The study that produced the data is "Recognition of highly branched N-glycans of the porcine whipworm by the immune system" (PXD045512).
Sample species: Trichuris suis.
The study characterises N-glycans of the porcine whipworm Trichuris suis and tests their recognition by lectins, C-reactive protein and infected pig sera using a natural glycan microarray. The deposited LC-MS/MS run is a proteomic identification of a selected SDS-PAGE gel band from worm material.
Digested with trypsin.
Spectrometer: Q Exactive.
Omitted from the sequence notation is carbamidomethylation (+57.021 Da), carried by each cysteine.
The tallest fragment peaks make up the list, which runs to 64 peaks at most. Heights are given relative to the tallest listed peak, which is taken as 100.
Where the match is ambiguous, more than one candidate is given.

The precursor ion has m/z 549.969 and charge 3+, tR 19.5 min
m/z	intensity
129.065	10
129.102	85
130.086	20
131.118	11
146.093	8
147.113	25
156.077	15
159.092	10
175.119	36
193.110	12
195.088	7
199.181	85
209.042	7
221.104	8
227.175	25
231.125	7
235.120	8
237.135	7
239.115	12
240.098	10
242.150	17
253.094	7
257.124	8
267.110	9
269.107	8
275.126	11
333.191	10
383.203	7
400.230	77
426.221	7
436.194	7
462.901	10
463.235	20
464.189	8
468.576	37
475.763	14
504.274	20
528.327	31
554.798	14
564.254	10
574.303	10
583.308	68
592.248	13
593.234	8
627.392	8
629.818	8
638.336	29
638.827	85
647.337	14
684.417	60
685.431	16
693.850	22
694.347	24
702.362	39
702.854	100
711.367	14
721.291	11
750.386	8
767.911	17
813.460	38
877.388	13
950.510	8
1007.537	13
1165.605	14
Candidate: ILQQGTGHEGVKPQR
Chance of being right: 99%
Other candidates: none in contention
Elemental formula: C70H118N24O22
Calculated mass: 1646.8853 Da
Matched intensity: 64%
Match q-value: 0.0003
Order not shown by the fragments: P13-Q14
Assignments: y(1) at 175.12 | y(3) at 400.23 | y(4) at 528.33 | y(5) at 627.39 | y(6) at 684.42 | y(7) at 813.46 | y(8) at 950.51 | y(8)++ at 475.76 | y(9) at 1007.54 | y(9)++ at 504.27 | y(10)++ at 554.80 | y(11) at 1165.61 | y(11)++ at 583.31 | y(12)++ at 647.34 | y(13)++ at 711.37 | y(14)++ at 767.91 | b(2) at 227.18 | y(3)-NH3 at 383.20 | y(11)-H2O++ at 574.30 | y(12)-H2O++ at 638.34 | y(12)-NH3++ at 638.83 | y(13)-H2O++ at 702.36 | y(13)-NH3++ at 702.85 | a(2) at 199.18 | int GH at 195.09 | int HE-CO at 239.12 | int LQ at 242.15 | int QQ at 257.12 | int HE at 267.11